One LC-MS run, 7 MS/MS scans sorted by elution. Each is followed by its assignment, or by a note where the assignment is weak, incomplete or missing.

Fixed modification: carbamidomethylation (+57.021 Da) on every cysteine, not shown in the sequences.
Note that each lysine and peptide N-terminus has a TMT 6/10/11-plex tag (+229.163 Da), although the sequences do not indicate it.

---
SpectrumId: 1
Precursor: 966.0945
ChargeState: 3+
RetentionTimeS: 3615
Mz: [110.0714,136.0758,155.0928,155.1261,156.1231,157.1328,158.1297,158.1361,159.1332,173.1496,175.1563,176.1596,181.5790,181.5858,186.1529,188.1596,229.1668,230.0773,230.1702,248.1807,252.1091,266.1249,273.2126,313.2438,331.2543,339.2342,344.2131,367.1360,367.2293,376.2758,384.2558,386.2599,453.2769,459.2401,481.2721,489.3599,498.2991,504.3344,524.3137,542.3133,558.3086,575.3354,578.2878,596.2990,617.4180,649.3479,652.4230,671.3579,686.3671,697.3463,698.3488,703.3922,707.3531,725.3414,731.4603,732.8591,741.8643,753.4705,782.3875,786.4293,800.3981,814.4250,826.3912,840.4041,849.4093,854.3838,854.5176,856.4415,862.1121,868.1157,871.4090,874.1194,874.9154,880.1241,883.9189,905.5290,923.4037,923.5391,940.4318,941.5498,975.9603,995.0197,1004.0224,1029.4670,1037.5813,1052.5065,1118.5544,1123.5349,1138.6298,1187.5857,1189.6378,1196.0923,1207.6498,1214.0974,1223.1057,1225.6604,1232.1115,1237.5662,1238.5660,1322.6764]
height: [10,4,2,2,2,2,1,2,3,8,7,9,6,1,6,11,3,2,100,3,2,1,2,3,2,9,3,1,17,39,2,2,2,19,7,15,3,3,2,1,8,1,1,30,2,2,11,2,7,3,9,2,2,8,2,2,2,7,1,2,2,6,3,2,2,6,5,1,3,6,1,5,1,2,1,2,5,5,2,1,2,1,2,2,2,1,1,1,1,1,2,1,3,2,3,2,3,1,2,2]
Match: HNDEES[Phospho]KDS[Phospho]TNS[Phospho]TTYIK 0.45; or HNDEES[Phospho]KDST[Phospho]NS[Phospho]TTYIK 0.20; or HNDEES[Phospho]KDS[Phospho]T[Phospho]NSTTYIK 0.20; or HNDEESKDS[Phospho]T[Phospho]NS[Phospho]TTYIK 0.05
Protein's organism: Plasmodium falciparum
Ion assignments (first sequence): {"110.0714": "immonium H", "136.0758": "immonium Y", "230.1702": "tag ion", "339.2342": "a1", "367.2293": "b1", "376.2758": "y1", "453.2769": "a2", "481.2721": "b2", "489.3599": "y2", "578.2878": "b3-18", "596.2990": "b3", "652.4230": "y3", "697.3463": "a4", "698.3488": "b8-98^2", "725.3414": "b4", "753.4705": "y4", "826.3912": "a5", "854.3838": "b5", "854.5176": "y5", "923.4037": "b6-98", "923.5391": "y6-98", "1037.5813": "y7-98", "1138.6298": "y8-98"}

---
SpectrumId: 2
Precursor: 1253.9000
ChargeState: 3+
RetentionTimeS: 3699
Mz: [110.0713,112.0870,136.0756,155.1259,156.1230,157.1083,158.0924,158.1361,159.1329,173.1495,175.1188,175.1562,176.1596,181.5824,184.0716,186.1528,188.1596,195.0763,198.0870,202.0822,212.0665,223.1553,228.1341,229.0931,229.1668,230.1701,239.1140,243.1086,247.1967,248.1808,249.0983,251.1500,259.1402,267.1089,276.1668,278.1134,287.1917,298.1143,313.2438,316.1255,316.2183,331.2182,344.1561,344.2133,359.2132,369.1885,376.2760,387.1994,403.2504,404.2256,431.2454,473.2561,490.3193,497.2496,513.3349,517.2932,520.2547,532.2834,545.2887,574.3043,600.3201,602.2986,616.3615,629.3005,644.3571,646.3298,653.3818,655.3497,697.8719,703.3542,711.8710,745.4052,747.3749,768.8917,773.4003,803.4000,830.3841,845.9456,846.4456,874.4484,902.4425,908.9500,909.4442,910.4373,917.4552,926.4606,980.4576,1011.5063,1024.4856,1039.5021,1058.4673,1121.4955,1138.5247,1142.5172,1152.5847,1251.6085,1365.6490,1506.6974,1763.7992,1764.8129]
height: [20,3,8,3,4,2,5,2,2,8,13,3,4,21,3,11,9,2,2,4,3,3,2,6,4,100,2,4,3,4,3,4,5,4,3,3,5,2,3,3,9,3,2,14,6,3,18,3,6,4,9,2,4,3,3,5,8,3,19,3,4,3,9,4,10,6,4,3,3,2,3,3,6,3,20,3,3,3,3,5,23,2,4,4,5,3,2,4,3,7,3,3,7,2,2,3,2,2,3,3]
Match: NSNVEEHLRNNS[Phospho]IDM[Oxidation]NNSNINNYTNQQTR with an M+1 precursor 0.90; or NSNVEEHLRNNSIDM[Oxidation]NNS[Phospho]NINNYTNQQTR with an M+1 precursor 0.10
Matched intensity: 70% | Cleavages seen: 21 of 28 | Order not fixed by the main ion series: R9-N10, S12-S18
Ion assignments (first sequence): {"110.0713": "immonium H", "112.0870": "immonium R-17", "136.0756": "immonium Y", "157.1083": "y1-18", "158.0924": "y1-17", "175.1188": "y1", "184.0716": "int. SN-18", "202.0822": "int. SN", "223.1553": "int. HL-28", "228.1341": "int. NI", "229.0931": "int. NN", "230.1701": "tag ion", "239.1140": "int. EH-28", "243.1086": "int. NQ", "249.0983": "int. EH-18", "251.1500": "int. HL", "259.1402": "y2-17", "267.1089": "int. EH", "276.1668": "y2", "278.1134": "int. NY", "298.1143": "int. NNS-18", "316.1255": "int. NNS", "316.2183": "a1", "344.1561": "int. TNQ", "344.2133": "b1", "387.1994": "y3-17", "403.2504": "a2", "404.2256": "y3", "431.2454": "b2", "517.2932": "a3", "520.2547": "b7^2", "532.2834": "y4", "545.2887": "b3", "616.3615": "a4", "629.3005": "y5-17", "644.3571": "b4", "646.3298": "y5", "703.3542": "b10-17^2", "711.8710": "b10^2", "745.4052": "a5", "747.3749": "y6", "768.8917": "b11^2", "773.4003": "b5", "803.4000": "b12-98^2", "874.4484": "a6", "902.4425": "b6", "910.4373": "y7", "917.4552": "b14-98^2", "1011.5063": "a7", "1024.4856": "y8", "1039.5021": "b7", "1121.4955": "y9-17", "1138.5247": "y9", "1152.5847": "b8", "1251.6085": "y10", "1365.6490": "y11", "1763.7992": "y15-64", "1764.8129": "y15-64 M+1"}

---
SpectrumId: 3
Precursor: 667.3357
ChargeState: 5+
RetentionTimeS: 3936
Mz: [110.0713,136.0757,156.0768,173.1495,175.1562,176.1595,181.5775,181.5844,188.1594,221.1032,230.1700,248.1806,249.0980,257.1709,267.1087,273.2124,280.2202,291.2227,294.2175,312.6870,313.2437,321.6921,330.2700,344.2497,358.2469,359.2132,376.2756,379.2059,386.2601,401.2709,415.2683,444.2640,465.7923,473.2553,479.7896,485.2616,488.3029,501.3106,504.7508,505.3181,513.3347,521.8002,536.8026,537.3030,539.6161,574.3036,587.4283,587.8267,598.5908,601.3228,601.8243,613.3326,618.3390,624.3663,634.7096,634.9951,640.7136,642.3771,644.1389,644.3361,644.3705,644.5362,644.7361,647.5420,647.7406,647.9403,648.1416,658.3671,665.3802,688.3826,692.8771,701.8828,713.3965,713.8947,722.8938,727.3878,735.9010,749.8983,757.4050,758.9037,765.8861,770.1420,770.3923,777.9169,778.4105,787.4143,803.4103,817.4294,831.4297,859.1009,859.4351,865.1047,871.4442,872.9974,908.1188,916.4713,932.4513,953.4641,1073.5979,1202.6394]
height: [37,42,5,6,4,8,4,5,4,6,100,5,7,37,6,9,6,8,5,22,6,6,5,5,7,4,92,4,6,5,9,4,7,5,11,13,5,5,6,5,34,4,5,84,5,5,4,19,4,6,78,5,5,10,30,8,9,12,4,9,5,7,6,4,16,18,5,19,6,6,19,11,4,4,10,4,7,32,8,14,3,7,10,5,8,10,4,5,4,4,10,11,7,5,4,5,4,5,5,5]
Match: KQNEDEISNYENKT[Phospho]NDEHK with an M+1 precursor 0.70; or KQNEDEIS[Phospho]NYENKTNDEHK with an M+1 precursor 0.10; or KQNEDEISNY[Phospho]ENKTNDEHK with an M+1 precursor 0.05; or KQNEDEISNYEN[Deamidated]KT[Phospho]NDEHK 0.05
Protein's organism: Plasmodium falciparum
Ion assignments (first sequence): {"110.0713": "immonium H", "136.0757": "immonium Y", "230.1700": "tag ion", "249.0980": "int. EH-18", "257.1709": "y2^2", "267.1087": "int. EH", "294.2175": "b1^2", "312.6870": "y3-18^2", "321.6921": "y3^2", "358.2469": "b2^2", "376.2756": "y1", "379.2059": "y4^2", "415.2683": "b3^2", "479.7896": "b4^2", "513.3347": "y2", "537.3030": "b5^2", "587.4283": "b1", "601.8243": "b6^2", "624.3663": "y3-18", "642.3771": "y3", "647.5420": "prec-98^5", "647.7406": "prec-98^5 M+1", "647.9403": "prec-98^5 M+2", "648.1416": "prec-98^5 M+3", "658.3671": "b7^2", "692.8771": "b8-18^2", "701.8828": "b8^2", "713.3965": "y8-98^2", "713.8947": "y8-98^2 M+1", "749.8983": "b9-18^2", "757.4050": "y4", "758.9037": "b9^2", "777.9169": "y9-98^2", "831.4297": "b10-18^2", "859.1009": "b15^3", "859.4351": "b15^3 M+1", "871.4442": "y5", "916.4713": "y11-98^2", "953.4641": "b12-17^2", "1073.5979": "b5", "1202.6394": "b6"}

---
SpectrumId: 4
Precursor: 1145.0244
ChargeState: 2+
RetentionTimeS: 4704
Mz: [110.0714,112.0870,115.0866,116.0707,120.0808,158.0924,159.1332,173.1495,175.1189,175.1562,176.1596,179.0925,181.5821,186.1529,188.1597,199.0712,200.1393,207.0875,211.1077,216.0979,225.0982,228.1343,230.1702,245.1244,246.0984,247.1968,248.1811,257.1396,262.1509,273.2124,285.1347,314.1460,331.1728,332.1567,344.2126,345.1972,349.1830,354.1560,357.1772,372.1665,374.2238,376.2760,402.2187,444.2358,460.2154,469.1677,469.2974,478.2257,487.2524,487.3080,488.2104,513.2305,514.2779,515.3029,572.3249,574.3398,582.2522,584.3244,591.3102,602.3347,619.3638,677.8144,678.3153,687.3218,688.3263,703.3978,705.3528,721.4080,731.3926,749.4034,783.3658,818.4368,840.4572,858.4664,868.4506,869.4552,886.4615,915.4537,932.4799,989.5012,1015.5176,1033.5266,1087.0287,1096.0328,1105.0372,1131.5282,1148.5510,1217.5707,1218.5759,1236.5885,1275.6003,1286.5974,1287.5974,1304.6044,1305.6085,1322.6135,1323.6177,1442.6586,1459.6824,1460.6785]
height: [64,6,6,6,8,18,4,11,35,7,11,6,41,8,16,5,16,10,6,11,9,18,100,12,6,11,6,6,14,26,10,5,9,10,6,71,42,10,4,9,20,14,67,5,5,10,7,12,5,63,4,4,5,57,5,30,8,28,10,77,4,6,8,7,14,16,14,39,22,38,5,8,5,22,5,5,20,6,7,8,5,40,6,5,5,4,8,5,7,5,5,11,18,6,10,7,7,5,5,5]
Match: DGLSFHSS[Phospho]DTNINIESSR with an M+1 precursor 0.85; or DGLSFHS[Phospho]SDTNINIESSR with an M+1 precursor 0.10
Matched intensity: 74% | Cleavages seen: 16 of 17 | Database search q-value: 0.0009 | Protein's organism: Plasmodium falciparum | Order not fixed by the main ion series: S7-S8
Ion assignments (first sequence): {"110.0714": "immonium H", "112.0870": "immonium R-17", "120.0808": "immonium F", "158.0924": "y1-17", "175.1189": "y1", "200.1393": "int. NI-28", "207.0875": "int. HS-18", "216.0979": "int. TN", "225.0982": "int. HS", "228.1343": "int. NI", "230.1702": "tag ion", "245.1244": "y2-17", "257.1396": "int. FH-28", "262.1509": "y2", "285.1347": "int. FH", "331.1728": "y3-18", "332.1567": "y3-17", "345.1972": "b1", "349.1830": "y3", "354.1560": "int. SFH-18", "357.1772": "int. NIE", "372.1665": "int. SFH", "374.2238": "a2", "402.2187": "b2", "460.2154": "y4-18", "478.2257": "y4", "487.3080": "a3", "515.3029": "b3", "574.3398": "a4", "584.3244": "b4-18", "591.3102": "y5", "602.3347": "b4", "688.3263": "y6-17", "705.3528": "y6", "721.4080": "a5", "731.3926": "b5-18", "749.4034": "b5", "818.4368": "y7", "858.4664": "a6", "868.4506": "b6-18", "869.4552": "b6-18 M+1", "886.4615": "b6", "915.4537": "y8-17", "932.4799": "y8", "1015.5176": "y9-18", "1033.5266": "y9", "1131.5282": "y10-17", "1148.5510": "y10", "1217.5707": "y11-98", "1218.5759": "y11-98 M+1", "1304.6044": "y12-98", "1305.6085": "y12-98 M+1"}

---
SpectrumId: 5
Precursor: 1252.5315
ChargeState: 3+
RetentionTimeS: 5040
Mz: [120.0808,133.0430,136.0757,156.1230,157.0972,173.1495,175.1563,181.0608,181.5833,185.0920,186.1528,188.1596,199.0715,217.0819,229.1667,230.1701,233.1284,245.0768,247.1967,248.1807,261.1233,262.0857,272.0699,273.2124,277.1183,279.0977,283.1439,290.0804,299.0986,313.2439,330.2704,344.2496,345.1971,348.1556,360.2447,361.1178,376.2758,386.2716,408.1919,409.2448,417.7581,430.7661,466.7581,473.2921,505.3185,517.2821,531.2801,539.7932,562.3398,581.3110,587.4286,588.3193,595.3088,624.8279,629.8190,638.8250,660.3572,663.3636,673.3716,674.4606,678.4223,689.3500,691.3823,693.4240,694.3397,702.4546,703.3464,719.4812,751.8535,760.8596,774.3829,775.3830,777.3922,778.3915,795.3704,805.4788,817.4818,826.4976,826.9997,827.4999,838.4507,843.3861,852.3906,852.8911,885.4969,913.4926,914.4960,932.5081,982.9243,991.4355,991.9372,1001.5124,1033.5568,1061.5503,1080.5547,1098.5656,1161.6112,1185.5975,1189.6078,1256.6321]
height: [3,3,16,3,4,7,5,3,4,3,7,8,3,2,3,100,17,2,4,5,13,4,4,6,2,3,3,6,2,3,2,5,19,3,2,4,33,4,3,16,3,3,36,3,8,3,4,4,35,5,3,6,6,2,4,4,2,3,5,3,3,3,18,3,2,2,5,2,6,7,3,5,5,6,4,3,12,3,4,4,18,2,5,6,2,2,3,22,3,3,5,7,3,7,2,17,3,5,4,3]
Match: DKDDEQSEDS[Phospho]NYDECEASPYFEGEK with an M+2 precursor 0.65; or DKDDEQS[Phospho]EDSNYDECEASPYFEGEK with an M+2 precursor 0.30
Protein's organism: Plasmodium falciparum
Ion assignments (first sequence): {"120.0808": "immonium F", "133.0430": "immonium C(cam)", "136.0757": "immonium Y", "157.0972": "int. SP-28", "185.0920": "int. SP", "199.0715": "int. SE-18", "217.0819": "int. SE", "230.1701": "tag ion", "233.1284": "int. PY-28", "245.0768": "int. DE", "261.1233": "int. PY", "262.0857": "int. EC-28", "272.0699": "int. EC-18", "277.1183": "int. FE", "279.0977": "int. YD", "290.0804": "int. EC", "345.1971": "b1", "348.1556": "int. SPY", "361.1178": "int. CEA", "376.2758": "y1", "408.1919": "int. PYF", "409.2448": "b3^2", "466.7581": "b4^2", "473.2921": "int. KD", "505.3185": "y2", "531.2801": "b5^2", "562.3398": "y3", "588.3193": "int. KDD", "595.3088": "b6^2", "629.8190": "b7-18^2", "638.8250": "b7^2", "673.3716": "y4-18", "674.4606": "a2", "691.3823": "y4", "694.3397": "b8-18^2", "702.4546": "b2", "703.3464": "b8^2", "751.8535": "b9-18^2", "760.8596": "b9^2", "795.3704": "b10-98^2", "817.4818": "b3", "838.4507": "y5", "852.3906": "b11-98^2", "852.8911": "b11-98^2 M+1", "914.4960": "b4-18", "932.5081": "b4", "991.4355": "b13-98^2", "991.9372": "b13-98^2 M+1", "1001.5124": "y6", "1033.5568": "a5", "1061.5503": "b5", "1080.5547": "y7-18", "1098.5656": "y7", "1161.6112": "a6", "1185.5975": "y8", "1189.6078": "b6", "1256.6321": "y9"}

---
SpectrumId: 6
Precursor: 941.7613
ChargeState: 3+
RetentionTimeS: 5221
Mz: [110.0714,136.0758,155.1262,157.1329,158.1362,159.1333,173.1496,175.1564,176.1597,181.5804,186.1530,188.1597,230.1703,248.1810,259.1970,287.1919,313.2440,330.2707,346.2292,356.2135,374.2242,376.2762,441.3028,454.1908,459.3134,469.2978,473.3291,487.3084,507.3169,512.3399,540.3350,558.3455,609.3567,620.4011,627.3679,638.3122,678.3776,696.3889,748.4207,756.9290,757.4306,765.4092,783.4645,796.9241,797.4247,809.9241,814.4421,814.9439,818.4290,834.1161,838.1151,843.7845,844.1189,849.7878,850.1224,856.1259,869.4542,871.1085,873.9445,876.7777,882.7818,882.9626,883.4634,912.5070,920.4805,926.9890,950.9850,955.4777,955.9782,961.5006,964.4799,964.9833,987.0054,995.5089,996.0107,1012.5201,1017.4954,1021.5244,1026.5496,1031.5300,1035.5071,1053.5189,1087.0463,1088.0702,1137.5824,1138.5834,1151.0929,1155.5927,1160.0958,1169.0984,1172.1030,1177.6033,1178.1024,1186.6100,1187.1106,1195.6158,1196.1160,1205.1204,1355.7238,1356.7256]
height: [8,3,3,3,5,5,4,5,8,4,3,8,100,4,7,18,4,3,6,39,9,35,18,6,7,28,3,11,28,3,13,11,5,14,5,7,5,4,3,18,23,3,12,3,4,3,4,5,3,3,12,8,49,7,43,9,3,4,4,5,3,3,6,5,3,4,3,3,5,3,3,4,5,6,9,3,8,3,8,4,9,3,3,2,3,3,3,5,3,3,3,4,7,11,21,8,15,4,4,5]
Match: GS[Phospho]IASS[Phospho]S[Phospho]HDKENEYIMK 0.90
Precursor mass error: +0.4 ppm | Matched intensity: 45% | Cleavages seen: 12 of 16 | Protein's organism: Plasmodium falciparum | Order not fixed by the main ion series: I3-A4, S5-H8
Ion assignments: {"110.0714": "immonium H", "136.0758": "immonium Y", "230.1703": "tag ion", "259.1970": "a1", "287.1919": "b1", "356.2135": "b2-98", "376.2762": "y1", "454.1908": "b2", "469.2978": "b3-98", "507.3169": "y2", "540.3350": "b4-98", "620.4011": "y3", "627.3679": "b5-98", "638.3122": "b4", "748.4207": "y8-17^2", "756.9290": "y8^2", "757.4306": "y8^2 M+1", "783.4645": "y4", "814.4421": "y9^2", "814.9439": "y9^2 M+1", "912.5070": "y5", "1026.5496": "y6", "1137.5824": "y7-18", "1138.5834": "y7-18 M+1", "1155.5927": "y7"}

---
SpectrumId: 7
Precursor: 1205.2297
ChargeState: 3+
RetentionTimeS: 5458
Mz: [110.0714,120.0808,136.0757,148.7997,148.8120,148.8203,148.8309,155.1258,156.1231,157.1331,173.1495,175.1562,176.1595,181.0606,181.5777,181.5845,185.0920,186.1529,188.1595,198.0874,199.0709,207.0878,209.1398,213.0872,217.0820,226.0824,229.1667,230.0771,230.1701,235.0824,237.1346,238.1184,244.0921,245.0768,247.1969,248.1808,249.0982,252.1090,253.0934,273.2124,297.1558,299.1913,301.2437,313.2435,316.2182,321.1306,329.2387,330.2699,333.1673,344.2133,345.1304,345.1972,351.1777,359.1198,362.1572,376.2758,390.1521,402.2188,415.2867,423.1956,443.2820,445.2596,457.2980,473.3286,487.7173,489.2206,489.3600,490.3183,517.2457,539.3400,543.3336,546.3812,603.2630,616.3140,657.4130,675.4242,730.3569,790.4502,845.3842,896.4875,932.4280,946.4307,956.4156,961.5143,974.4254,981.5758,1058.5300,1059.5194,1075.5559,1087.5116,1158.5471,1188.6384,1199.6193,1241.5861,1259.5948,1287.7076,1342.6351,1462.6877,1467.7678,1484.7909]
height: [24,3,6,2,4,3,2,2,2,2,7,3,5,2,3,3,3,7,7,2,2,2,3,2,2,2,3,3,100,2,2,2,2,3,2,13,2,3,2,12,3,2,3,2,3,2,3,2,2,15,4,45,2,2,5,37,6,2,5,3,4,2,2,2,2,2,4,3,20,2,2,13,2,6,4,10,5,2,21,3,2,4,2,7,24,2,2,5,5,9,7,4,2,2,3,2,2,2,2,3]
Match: N[Deamidated]GDVNDEIAT[Phospho]TTSSNHVNM[Oxidation]VLNGNDEGIK 0.90
Precursor mass error: +0.4 ppm | Matched intensity: 65% | Cleavages seen: 18 of 28 | Protein's organism: Plasmodium falciparum | Order not fixed by the main ion series: T10-M19, G23-N24
Ion assignments: {"110.0714": "immonium H", "209.1398": "int. HV-28", "217.0820": "int. DE-28", "230.0771": "int. ND", "230.1701": "tag ion", "237.1346": "int. HV", "245.0768": "int. DE", "252.1090": "int. NH", "345.1972": "b1", "351.1777": "int. NHV", "359.1198": "int. NDE", "376.2758": "y1", "402.2188": "b2", "489.3600": "y2", "517.2457": "b3", "546.3812": "y3", "616.3140": "b4", "657.4130": "y4-18", "675.4242": "y4", "730.3569": "b5", "790.4502": "y5", "845.3842": "b6", "946.4307": "a7", "956.4156": "b7-18", "961.5143": "y7", "974.4254": "b7", "1058.5300": "y8-17", "1059.5194": "a8", "1075.5559": "y8", "1087.5116": "b8", "1158.5471": "b9", "1188.6384": "y9", "1241.5861": "b10-98", "1287.7076": "y10", "1342.6351": "b11-98", "1484.7909": "y12-64"}

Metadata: Taxon: Plasmodium falciparum 3D7. Cleaved with trypsin. Spectra were acquired by HCD fragmentation; the instrument was Orbitrap Eclipse.